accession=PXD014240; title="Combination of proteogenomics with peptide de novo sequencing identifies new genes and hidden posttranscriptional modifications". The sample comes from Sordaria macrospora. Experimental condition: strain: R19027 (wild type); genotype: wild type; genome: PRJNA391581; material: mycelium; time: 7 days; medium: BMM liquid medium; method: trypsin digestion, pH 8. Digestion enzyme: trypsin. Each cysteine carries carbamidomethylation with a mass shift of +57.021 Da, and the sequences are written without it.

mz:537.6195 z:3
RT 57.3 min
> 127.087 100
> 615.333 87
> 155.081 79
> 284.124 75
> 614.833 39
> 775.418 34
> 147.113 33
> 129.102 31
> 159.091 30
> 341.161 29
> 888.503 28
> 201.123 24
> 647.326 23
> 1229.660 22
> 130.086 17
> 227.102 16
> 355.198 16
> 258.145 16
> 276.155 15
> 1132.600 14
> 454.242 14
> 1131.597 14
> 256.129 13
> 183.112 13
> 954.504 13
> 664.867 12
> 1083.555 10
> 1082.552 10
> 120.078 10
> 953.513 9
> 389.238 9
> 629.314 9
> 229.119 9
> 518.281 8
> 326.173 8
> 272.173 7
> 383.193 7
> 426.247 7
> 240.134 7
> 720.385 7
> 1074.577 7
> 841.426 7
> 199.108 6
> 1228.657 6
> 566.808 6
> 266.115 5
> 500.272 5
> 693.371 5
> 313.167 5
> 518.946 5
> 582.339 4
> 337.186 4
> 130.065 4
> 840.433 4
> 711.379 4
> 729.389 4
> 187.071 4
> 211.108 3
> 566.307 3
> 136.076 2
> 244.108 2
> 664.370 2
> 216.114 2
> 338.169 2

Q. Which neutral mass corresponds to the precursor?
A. Neutral mass: 1609.837 Da; formula: (m/z − 1.00728) × 3.

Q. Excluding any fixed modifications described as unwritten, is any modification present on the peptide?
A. None.

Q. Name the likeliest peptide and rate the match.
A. GPEVPGWLKEEIEK
Estimated probability: 99%

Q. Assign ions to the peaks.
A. a_2 at 127.087, y_1-H2O at 129.102, y_1-NH3 at 130.086, y_1 at 147.113, b_2 at 155.081, immonium W at 159.091, int PE-CO at 199.108, int EV-CO at 201.123, int EV-H2O at 211.108, int GW-CO at 216.114, int PE at 227.102, int EV at 229.119, int GW at 244.108, a_3 at 256.129, y_2-H2O at 258.145, b_3-H2O at 266.115, y_2 at 276.155, b_3 at 284.124, int PEV at 326.173, int PGW at 341.161, a_4 at 355.198, b_4 at 383.193, y_3 at 389.238, int PGWL at 454.242, y_4-H2O at 500.272, y_4 at 518.281, y_9(2+) at 566.307, int PGWLK at 582.339, y_10(2+) at 614.833, y_5-H2O at 629.314, y_5 at 647.326, y_11(2+) at 664.370, int PGWLKE at 711.379, y_6 at 775.418, y_7 at 888.503, y_8 at 1074.577, y_9 at 1131.597, y_9+i at 1132.600, y_10 at 1228.657

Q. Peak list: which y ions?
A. y1, y2, y3, y4, y5, y6, y7, y8, y9, y10 and y11.

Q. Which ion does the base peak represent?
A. m/z 127.087, ion a_2, the first 2 residues (GP), charge 1+, minus CO.

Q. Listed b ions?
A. b2, b3 and b4.